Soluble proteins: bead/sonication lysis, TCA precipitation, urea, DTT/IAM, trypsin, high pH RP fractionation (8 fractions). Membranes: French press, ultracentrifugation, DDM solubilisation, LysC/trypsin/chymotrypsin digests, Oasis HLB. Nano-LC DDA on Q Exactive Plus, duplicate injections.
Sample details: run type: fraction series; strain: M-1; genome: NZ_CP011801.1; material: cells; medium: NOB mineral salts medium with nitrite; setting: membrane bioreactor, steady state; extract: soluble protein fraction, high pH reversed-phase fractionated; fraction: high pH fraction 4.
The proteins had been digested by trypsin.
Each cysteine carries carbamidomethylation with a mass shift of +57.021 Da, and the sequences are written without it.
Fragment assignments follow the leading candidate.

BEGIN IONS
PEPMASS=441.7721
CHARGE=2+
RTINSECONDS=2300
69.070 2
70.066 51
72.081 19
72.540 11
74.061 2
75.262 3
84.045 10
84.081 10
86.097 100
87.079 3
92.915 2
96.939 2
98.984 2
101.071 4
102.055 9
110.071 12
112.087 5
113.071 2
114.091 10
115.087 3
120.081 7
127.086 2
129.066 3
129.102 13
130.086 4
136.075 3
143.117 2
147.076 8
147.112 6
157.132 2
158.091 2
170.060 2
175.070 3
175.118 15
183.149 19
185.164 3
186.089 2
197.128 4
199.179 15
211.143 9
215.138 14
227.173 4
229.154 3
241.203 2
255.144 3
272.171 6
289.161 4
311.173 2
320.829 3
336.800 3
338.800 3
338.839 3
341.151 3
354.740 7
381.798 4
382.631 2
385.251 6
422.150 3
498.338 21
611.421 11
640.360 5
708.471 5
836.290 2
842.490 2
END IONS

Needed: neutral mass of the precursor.
The value is 881.530 Da, the product of (m/z − 1.00728) and 2.

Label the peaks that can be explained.
y1 175.118
y2 272.171
y3 385.251
y4 498.338
y5 611.421
y6 708.471
y6++ 354.740
b2 175.070
y1-NH3 158.091
y2-NH3 255.144
a2 147.076
internal PL-CO 183.149
internal LI-CO 199.179
internal PL 211.143
internal LI 227.173
imm P 70.066
imm L/I 86.097
imm R-NH3 112.087

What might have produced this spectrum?
SSPLIIPR
Est. probability: 99%

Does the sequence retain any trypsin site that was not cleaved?
The peptide contains none.

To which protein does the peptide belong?
Ribosomal protein uS12 methylthiotransferase RimO (rimO, A0A0K2G721), residues 2 to 9.

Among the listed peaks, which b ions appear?
b2.